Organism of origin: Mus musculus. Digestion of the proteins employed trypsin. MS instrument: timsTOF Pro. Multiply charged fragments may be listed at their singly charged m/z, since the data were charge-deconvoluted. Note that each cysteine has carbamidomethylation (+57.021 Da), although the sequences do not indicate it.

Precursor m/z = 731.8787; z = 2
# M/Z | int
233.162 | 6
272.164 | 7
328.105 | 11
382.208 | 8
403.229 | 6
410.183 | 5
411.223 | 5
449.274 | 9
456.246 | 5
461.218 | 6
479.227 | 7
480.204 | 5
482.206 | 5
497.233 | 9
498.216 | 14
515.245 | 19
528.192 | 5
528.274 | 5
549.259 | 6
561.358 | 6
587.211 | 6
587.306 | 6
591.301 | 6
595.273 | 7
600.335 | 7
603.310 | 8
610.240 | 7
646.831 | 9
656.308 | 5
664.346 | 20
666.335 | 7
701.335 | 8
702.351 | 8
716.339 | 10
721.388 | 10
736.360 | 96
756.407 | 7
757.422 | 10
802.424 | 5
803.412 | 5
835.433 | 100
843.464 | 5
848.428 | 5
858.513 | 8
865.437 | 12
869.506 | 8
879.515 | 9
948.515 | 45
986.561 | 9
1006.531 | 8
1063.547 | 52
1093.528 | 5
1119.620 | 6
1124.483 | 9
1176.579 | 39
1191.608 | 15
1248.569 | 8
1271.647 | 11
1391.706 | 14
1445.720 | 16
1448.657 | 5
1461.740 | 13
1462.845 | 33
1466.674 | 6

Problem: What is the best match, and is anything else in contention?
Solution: {"IGTQDIVFGEIDR": "high, 99%"}

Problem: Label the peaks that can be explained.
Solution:
ion	m/z
b3	272.164
b4-H2O	382.208
y3	403.229
QDIV internal	456.246
b5-H2O	497.233
b5-NH3	498.216
b5	515.245
y10-H2O^2+	587.306
y11^2+	646.831
y12-H2O^2+	666.335
y6	736.360
y7	835.433
y8	948.515
y9	1063.547
y10	1191.608

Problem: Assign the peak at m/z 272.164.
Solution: m/z 272.164 is b3: the first 3 residues (IGT), charge 1+.

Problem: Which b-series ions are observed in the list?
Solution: b3 and b5.

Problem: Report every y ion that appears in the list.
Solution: y3, y6, y7, y8, y9, y10 and y11.

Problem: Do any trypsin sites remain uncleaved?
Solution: No missed cleavages.